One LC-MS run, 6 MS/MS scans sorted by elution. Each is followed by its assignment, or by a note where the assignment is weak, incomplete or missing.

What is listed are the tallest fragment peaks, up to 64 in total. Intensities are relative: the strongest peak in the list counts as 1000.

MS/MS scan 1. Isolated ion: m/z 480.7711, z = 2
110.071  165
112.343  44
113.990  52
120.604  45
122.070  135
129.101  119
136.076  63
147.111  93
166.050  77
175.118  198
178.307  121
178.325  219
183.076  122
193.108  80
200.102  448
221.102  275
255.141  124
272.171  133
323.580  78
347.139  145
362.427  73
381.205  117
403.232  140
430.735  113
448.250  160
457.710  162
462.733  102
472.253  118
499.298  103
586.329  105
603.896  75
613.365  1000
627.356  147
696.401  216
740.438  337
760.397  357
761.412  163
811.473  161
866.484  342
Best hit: none found
Neutral mass: 959.528 Da

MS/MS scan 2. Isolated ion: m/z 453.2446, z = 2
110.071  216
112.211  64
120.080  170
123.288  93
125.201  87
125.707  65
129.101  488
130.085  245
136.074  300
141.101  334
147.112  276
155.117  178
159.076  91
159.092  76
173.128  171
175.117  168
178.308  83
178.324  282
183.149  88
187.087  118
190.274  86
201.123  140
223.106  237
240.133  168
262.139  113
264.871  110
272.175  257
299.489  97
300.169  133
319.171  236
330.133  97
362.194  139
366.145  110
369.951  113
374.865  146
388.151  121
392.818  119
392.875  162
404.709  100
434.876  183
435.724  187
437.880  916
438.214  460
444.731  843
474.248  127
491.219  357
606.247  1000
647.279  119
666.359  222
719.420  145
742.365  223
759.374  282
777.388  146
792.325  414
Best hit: no peptide assigned
Neutral mass: 904.475 Da

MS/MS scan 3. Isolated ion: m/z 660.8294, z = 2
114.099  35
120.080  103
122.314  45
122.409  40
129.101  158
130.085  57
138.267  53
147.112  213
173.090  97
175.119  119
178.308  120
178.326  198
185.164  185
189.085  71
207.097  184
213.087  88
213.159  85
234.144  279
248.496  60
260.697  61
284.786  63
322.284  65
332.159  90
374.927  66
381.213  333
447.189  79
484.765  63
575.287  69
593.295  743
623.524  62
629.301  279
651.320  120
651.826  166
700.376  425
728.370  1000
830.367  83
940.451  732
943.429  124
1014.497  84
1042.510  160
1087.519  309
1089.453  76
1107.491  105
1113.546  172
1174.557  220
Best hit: unassigned
Neutral mass: 1319.644 Da

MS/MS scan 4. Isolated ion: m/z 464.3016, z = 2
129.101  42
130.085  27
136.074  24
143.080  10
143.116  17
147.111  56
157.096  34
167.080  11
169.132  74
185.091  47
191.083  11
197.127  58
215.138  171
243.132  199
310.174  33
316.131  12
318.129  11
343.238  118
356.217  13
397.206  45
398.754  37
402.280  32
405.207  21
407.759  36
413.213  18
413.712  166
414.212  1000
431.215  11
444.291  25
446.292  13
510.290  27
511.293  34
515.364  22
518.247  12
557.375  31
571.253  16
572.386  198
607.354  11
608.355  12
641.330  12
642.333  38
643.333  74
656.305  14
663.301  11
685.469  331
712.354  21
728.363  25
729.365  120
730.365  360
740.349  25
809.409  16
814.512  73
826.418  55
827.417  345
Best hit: unassigned
Neutral mass: 926.589 Da

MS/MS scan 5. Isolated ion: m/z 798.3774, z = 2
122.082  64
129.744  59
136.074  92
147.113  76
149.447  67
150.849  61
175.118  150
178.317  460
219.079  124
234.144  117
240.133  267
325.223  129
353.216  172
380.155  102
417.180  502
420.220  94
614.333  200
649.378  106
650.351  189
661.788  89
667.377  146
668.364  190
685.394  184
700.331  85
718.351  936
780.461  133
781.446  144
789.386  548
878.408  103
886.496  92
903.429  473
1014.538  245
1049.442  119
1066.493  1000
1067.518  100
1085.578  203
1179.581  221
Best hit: no peptide assigned
Neutral mass: 1594.740 Da

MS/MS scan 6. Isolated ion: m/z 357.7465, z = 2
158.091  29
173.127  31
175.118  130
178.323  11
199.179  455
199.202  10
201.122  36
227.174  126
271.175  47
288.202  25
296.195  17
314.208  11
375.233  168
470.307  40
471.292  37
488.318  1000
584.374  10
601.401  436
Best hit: ILAKAAK
Estimated confidence: 0.50
Neutral mass: 713.478 Da
Peak identities:
  199.18 a2
  201.12 y2-NH3
  227.17 b2
  271.18 y3-H2O
  471.29 y5-NH3
  488.32 y5
  584.37 y6-NH3
  601.40 y6

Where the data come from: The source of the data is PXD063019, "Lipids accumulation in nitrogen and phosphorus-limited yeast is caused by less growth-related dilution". Species in the dataset: Yarrowia lipolytica and Rhodotorula toruloides. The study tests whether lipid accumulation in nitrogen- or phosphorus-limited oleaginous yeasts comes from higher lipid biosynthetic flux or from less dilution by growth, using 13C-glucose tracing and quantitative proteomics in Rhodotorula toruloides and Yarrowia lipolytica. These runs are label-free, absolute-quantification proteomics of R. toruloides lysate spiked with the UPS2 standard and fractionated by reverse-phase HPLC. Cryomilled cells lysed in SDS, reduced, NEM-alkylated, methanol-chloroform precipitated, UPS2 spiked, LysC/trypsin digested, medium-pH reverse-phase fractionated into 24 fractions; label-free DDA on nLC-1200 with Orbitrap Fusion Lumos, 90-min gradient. Sample details: strain: IFO0880; material: cells; method: label-free data-dependent acquisition, Orbitrap Fusion Lumos. Enzyme used for proteolysis: trypsin. The technique used to fragment the peptides was HCD.